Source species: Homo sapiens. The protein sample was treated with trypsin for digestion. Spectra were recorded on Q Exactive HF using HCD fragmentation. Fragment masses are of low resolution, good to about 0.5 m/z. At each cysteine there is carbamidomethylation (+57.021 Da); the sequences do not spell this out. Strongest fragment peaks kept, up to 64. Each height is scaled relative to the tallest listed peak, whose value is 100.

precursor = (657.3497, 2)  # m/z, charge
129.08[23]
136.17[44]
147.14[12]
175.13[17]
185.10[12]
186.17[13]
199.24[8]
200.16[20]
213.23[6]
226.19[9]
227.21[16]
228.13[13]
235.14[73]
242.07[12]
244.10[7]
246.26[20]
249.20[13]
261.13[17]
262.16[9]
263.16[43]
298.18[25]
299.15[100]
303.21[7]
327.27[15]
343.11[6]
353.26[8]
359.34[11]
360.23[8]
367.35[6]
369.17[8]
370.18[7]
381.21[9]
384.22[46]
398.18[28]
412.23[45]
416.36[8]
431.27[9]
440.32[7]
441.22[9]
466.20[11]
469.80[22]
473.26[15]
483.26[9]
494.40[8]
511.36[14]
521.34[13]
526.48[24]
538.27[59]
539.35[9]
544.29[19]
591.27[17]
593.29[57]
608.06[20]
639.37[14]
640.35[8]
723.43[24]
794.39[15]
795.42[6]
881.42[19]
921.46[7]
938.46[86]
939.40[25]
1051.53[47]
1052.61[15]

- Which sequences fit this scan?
  VYIGSAGKPHER
Estimated probability: 0.99
Lower-ranked matches: -

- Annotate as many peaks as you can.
  m/z 136.17: Imm-Y
m/z 175.13: y1
m/z 235.14: a2
m/z 263.16: b2
m/z 353.26: y6-H2O²⁺
m/z 441.22: y3
m/z 469.80: y9²⁺
m/z 526.48: y10²⁺
m/z 538.27: y4
m/z 539.35: y4 13C
m/z 591.27: b6
m/z 608.06: y11²⁺
m/z 723.43: y6
m/z 794.39: y7
m/z 795.42: y7 13C
m/z 881.42: y8
m/z 921.46: y9-NH3
m/z 938.46: y9
m/z 939.40: y9 13C
m/z 1051.53: y10
m/z 1052.61: y10 13C

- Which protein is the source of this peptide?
  Probable ATP-dependent RNA helicase DDX23 (DDX23, Q9BUQ8), residues 627 to 638.